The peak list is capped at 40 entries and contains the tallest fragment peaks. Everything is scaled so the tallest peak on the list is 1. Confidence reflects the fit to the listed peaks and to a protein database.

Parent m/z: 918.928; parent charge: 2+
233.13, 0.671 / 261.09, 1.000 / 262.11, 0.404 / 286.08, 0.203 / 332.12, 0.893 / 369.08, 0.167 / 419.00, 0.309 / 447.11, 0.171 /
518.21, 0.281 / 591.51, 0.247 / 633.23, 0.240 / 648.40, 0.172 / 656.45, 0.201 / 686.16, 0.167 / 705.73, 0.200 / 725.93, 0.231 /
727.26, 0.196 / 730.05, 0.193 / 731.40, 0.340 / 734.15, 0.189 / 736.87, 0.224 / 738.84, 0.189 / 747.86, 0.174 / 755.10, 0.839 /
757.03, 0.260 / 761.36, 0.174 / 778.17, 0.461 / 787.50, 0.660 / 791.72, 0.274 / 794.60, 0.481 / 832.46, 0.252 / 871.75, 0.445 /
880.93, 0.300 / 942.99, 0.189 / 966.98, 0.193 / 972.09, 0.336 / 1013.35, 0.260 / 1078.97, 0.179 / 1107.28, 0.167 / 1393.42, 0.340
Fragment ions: 447.11 (y4), 518.21 (y5 +A), 633.23 (y6 +D), 761.36 (y7 +Q), 1107.28 (y10 +ADC[Carbamidomethyl]), 261.09 (b2 +IF), 233.13 (a2), 332.12 (y3 or b3)
Call: IFAIGDLADC[Carbamidomethyl]QDADGQK - 90%
Mods: carbamidomethylation on C10
Intensity explained: 28%
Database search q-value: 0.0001
Protein match: demethylphylloquinone reductase (Tery_3661, Q10YF1)
Position in protein: 284-300
Taxon: Trichodesmium erythraeum
Neutral mass: 1835.841 Da
Order not shown by the fragments: I1-F2, A3-L7, A8-C10, D14-K17

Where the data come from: Sampled organism(s): Trichodesmium erythraeum IMS101. Sample conditions: strain: IMS101. The digest was prepared with trypsin. The experiment used Orbitrap Fusion as its mass spectrometer. MS2 resolution: low (0.5 m/z tolerance).